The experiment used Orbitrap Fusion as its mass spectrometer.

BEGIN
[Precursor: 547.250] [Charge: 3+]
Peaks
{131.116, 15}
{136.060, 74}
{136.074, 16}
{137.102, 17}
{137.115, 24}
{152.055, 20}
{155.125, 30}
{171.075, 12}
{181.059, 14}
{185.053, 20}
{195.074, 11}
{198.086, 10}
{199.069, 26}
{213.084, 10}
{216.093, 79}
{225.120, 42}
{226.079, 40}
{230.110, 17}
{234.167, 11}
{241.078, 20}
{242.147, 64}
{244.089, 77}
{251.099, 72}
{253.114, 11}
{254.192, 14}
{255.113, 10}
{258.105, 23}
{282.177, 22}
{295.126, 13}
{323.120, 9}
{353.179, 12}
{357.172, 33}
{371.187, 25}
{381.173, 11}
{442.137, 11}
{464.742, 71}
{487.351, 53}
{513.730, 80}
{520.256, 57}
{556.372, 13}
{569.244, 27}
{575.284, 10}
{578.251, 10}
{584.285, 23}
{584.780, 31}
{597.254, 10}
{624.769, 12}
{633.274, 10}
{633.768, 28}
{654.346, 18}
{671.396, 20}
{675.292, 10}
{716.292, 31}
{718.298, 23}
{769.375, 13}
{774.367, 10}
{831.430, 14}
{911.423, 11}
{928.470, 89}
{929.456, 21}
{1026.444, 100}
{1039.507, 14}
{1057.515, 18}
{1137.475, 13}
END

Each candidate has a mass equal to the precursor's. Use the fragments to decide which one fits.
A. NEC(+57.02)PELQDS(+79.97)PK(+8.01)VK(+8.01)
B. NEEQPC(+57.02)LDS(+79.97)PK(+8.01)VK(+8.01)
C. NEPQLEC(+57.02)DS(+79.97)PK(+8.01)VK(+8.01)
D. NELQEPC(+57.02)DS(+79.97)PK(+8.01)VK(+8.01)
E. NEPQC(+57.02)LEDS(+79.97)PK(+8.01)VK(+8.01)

Answer: D
Number of matched b and y ions: 6 for A, 6 for B, 6 for C, 10 for D and 6 for E.

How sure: 99%
Interpreted peaks:
m/z 137.115: y1-H2O
m/z 155.125: y1
m/z 216.093: a2
m/z 226.079: b2-H2O
m/z 230.110: internal QE-CO
m/z 234.167: internal PK(+8.01)
m/z 242.147: internal LQ
m/z 244.089: b2
m/z 254.192: y2
m/z 258.105: internal QE
m/z 353.179: internal ELQ-H2O
m/z 357.172: b3
m/z 371.187: internal ELQ
m/z 464.742: y8-H3PO4^2
m/z 487.351: y4
m/z 513.730: y8^2
m/z 556.372: y5-H3PO4
m/z 569.244: y9-H2O^2
m/z 578.251: y9^2
m/z 633.274: y10-H2O^2
m/z 633.768: y10-NH3^2
m/z 654.346: y5
m/z 671.396: y6-H3PO4
m/z 769.375: y6
m/z 831.430: y7-H3PO4
m/z 928.470: y8-H3PO4
m/z 1026.444: y8
m/z 1057.515: y9-H3PO4
m/z 1137.475: y9-H2O